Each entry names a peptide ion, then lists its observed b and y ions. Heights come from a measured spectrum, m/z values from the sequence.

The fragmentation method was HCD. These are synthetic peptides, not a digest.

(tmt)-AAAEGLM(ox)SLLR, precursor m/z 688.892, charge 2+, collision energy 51
175.119, 91% = y1
288.203, 9% = y2
301.207, 57% = b1
372.244, 57% = b2
401.287, 24% = y3
443.282, 48% = b3
488.319, 15% = y4
572.324, 42% = b4
629.346, 100% = b5
742.430, 26% = b6

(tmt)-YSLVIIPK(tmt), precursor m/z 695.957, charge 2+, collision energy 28
376.276, 6% = y1
393.234, 18% = b1
473.328, 100% = y2
480.266, 13% = b2
586.413, 26% = y3
593.350, 21% = b3
692.418, 39% = b4
699.497, 27% = y4
798.565, 13% = y5
805.502, 32% = b5
911.649, 4% = y6
918.586, 38% = b6
998.681, 10% = y7

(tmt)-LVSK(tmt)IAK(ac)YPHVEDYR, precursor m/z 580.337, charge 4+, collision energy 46
175.119, 21% = y1
338.182, 100% = y2
343.254, 15% = b1
409.693, 4% = y6^2+
442.323, 10% = b2
443.810, 27% = b4^2+
453.209, 6% = y3
500.352, 26% = b5^2+
529.355, 4% = b3
535.871, 32% = b6^2+
582.252, 9% = y4
620.923, 28% = b7^2+
681.320, 16% = y5
702.455, 6% = b8^2+
818.379, 7% = y6
915.432, 8% = y7

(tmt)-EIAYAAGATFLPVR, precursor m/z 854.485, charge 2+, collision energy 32
175.119, 38% = y1
274.187, 1% = y2
359.213, 100% = b1
371.240, 30% = y3
472.297, 67% = b2
484.324, 8% = y4
543.334, 68% = b3
631.393, 6% = y5
706.397, 46% = b4
732.440, 9% = y6
777.434, 42% = b5
803.477, 6% = y7
848.472, 28% = b6
860.499, 30% = y8
905.493, 14% = b7
931.536, 37% = y9
976.530, 18% = b8
1002.573, 49% = y10
1077.578, 16% = b9
1165.636, 45% = y11
1224.646, 10% = b10
1236.674, 62% = y12
1337.730, 21% = b11
1349.758, 47% = y13
1533.851, 7% = b13

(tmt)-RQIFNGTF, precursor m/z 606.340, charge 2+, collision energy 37
166.086, 100% = y1
267.134, 45% = y2
386.271, 32% = b1
387.745, 65% = b4^2+
444.766, 100% = b5^2+
473.277, 57% = b6^2+
514.330, 20% = b2
523.801, 37% = b7^2+
627.414, 35% = b3
774.482, 45% = b4
888.525, 33% = b5
945.547, 32% = b6

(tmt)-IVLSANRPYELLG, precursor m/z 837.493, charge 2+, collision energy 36
189.123, 9% = y2
302.207, 9% = y3
343.254, 100% = b1
442.323, 72% = b2
492.314, 41% = b7^2+
555.407, 35% = b3
642.439, 22% = b4
686.893, 66% = b10^2+
713.476, 15% = b5
743.435, 50% = b11^2+
799.977, 40% = b12^2+
827.519, 14% = b6
1032.547, 12% = y9
1119.579, 43% = y10
1232.663, 53% = y11
1331.732, 64% = y12
1372.779, 7% = b10

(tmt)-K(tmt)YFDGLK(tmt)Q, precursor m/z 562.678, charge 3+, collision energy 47
147.076, 20% = y1
294.218, 37% = b1^2+
375.749, 24% = b2^2+
449.284, 11% = b3^2+
504.334, 46% = y2
506.797, 100% = b4^2+
535.308, 45% = b5^2+
587.428, 38% = b1
591.850, 6% = b6^2+
617.418, 10% = y3
674.440, 49% = y4
750.491, 9% = b2
789.467, 13% = y5
936.535, 9% = y6
1012.587, 21% = b4
1069.608, 14% = b5
1099.599, 5% = y7
1182.692, 4% = b6

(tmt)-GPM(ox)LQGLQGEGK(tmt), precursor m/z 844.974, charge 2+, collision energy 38
287.192, 75% = b1
376.276, 38% = y1
384.244, 9% = b2
433.297, 100% = y2
523.296, 1% = y8^2+
531.280, 10% = b3
562.340, 15% = y3
619.361, 58% = y4
644.364, 8% = b4
701.882, 1% = y11^2+
747.420, 31% = y5
772.422, 8% = b5
829.444, 5% = b6
860.504, 12% = y6
917.525, 40% = y7
942.528, 3% = b7
1045.584, 15% = y8
1070.587, 2% = b8
1127.608, 1% = b9
1158.668, 9% = y9
1256.651, 1% = b10
1313.672, 1% = b11